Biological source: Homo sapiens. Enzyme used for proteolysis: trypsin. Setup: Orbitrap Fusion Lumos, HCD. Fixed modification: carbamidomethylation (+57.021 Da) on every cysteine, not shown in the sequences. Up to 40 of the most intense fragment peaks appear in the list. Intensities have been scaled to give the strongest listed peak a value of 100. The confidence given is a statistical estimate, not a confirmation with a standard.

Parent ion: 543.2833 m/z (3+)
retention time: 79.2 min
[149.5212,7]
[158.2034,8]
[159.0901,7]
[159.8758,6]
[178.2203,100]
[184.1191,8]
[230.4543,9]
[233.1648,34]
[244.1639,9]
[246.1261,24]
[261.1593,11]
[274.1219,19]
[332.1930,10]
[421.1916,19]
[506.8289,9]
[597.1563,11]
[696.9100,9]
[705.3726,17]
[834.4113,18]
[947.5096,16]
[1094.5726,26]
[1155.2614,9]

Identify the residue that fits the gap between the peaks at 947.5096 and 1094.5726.
A difference of 147.0630 is observed; it matches phenylalanine (F), residue mass 147.0684.

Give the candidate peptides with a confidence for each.
FLCIFLEK[+114.0429]MGQK
Probability: 99%

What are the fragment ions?
332.1930: y3
705.3726: y5
834.4113: y6
947.5096: y7
1094.5726: y8
261.1593: b2
421.1916: b3
233.1648: a2

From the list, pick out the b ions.
b2 and b3.

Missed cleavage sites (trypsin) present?
Zero.

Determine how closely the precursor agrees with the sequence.
Against the calculated m/z of 543.2827, the error is +1.1 ppm.